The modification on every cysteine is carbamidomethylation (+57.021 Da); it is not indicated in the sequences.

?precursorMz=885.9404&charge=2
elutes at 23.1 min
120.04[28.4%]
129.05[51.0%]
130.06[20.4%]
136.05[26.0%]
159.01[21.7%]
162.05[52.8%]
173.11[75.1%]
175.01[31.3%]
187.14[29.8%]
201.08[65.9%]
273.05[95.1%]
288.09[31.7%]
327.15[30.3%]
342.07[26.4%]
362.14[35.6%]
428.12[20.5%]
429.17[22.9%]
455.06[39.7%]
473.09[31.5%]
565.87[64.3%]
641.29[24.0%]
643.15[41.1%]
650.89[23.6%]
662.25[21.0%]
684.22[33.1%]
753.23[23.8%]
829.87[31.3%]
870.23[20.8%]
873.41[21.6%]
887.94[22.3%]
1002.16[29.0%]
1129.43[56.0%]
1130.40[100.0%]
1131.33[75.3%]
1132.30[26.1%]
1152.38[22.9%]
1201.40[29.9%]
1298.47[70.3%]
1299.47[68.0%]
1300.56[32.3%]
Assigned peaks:
129.05,y1-H2O
136.05,imm Y
173.11,a2
201.08,b2
288.09,b3
455.06,b5-H2O
473.09,b5
565.87,y9^2
641.29,b7
684.22,y5
870.23,y7
873.41,a9
1130.40,y9
1131.33,y9 13C
1201.40,y10
1298.47,y11
1299.47,y11 13C
Sequence: SISGQPAPYSVCTYLK
Estimated probability: 90%
Modifications: only the fixed ones | Chemical formula: C79H123N19O25S | Calculated monoisotopic mass: 1769.8658 Da | Mass error: +0.2 ppm | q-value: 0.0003

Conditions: Species listed for the study: Drosophila melanogaster and Homo sapiens. Conditions of this sample: strain: S2. Digestion enzyme: trypsin. Instrument for these spectra: Orbitrap Fusion. Fragment masses are of low resolution, good to about 0.5 m/z.